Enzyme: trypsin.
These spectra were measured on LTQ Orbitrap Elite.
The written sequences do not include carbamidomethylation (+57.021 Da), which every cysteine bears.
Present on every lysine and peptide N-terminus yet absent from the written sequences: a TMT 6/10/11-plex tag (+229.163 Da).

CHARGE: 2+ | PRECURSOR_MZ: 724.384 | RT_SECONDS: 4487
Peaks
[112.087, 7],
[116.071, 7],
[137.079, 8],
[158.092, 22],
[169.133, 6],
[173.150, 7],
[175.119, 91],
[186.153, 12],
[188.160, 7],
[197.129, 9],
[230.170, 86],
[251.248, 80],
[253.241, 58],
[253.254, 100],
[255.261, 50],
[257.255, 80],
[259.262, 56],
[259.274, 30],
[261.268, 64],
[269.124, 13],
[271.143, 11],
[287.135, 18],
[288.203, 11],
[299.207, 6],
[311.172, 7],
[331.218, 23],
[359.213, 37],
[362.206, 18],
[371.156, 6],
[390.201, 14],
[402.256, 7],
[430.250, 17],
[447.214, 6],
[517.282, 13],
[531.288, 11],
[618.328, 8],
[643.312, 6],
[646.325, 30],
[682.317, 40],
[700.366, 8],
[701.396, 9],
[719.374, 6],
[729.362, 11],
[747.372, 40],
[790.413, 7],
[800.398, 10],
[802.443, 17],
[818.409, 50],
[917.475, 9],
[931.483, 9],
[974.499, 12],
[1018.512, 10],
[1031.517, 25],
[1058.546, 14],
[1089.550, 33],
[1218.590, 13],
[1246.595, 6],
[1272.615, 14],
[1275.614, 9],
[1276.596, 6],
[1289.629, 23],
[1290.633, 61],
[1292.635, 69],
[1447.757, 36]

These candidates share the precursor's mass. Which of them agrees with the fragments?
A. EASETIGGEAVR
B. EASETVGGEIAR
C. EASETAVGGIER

C. Looking at matched b and y ions, we get 14 for A, 11 for B and 16 for C.

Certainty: 99%
Interpreted peaks: 112.09 immonium R-NH3, 158.09 y1-NH3, 175.12 y1, 230.17 cleaved tag, 287.14 y2-NH3, 331.22 a1, 359.21 b1, 402.26 a2, 430.25 b2, 517.28 b3, 531.29 y5, 618.33 a4, 646.33 b4, 701.40 y7, 719.37 a5, 729.36 b5-H2O, 747.37 b5, 790.41 a6, 800.40 b6-H2O, 802.44 y8, 818.41 b6, 917.48 b7, 931.48 y9, 974.50 b8, 1018.51 y10, 1031.52 b9, 1089.55 y11, 1447.76 prec